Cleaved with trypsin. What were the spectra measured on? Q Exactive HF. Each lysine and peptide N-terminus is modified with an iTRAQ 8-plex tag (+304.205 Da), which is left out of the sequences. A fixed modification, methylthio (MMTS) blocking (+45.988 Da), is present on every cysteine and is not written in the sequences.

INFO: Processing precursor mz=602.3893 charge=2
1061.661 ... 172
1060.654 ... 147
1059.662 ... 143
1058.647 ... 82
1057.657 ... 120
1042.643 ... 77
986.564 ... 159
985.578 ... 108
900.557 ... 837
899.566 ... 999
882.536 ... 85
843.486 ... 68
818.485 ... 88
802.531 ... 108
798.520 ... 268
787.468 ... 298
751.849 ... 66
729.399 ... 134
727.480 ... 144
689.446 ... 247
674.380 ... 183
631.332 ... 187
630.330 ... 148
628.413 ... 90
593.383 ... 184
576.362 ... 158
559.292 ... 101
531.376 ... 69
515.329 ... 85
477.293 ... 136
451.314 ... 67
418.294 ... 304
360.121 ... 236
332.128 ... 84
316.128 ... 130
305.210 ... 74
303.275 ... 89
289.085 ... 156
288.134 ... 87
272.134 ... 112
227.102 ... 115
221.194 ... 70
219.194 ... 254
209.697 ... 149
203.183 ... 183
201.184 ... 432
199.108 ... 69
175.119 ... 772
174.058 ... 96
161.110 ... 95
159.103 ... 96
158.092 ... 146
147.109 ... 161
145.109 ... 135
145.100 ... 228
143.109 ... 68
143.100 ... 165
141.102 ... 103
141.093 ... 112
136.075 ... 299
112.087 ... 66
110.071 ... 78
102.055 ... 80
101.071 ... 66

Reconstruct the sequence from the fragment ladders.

Precursor neutral mass is 1202.764 Da (m/z 602.3893, charge state 2+).

Series: y; read from: C-terminus; start: water plus a proton (19.018):
y1 175.119: +156.101 = R
y? 515.329: +340.210 = a gap that this step does not resolve
y? 628.413: +113.084 = L/I
y? 727.480: +99.067 = V
y? 798.520: +71.040 = A
What remains between the final y ion and the whole peptide (MH+)? 405.25 = T with the terminal +304.21

b fragments, read from the N-terminus, starting with one proton (1.007):
b2 477.293: +476.286 = a gap consistent with A + T, after taking off the terminal +304.21
b3 576.362: +99.069 = V
b4 689.446: +113.084 = L/I
b5 802.531: +113.085 = L/I
The whole peptide (MH+ - H2O) lies 383.23 above the last b ion, matching a gap that this step does not resolve

From b 802.531, y 175.119 and the neutral mass: 227.13 = a gap consistent with A + R, or L/I + N, or Q + V

From these steps alone: TAVLL(227.13 Da)R. L stands for leucine or isoleucine, which have the same mass.

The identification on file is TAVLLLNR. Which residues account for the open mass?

Gap 227.13 -> LN (227.127)
Total: 1202.765 Da calculated, 1202.764 Da from the precursor.

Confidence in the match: 99%
Marked peaks: 112.087 imm(R-NH3), 158.092 y1-NH3, 175.119 y1, 272.134 y2-NH3, 305.210 whole tag, 477.293 b2, 515.329 y4, 576.362 b3, 593.383 precursor-H2O++, 628.413 y5, 689.446 b4, 727.480 y6, 798.520 y7, 802.531 b5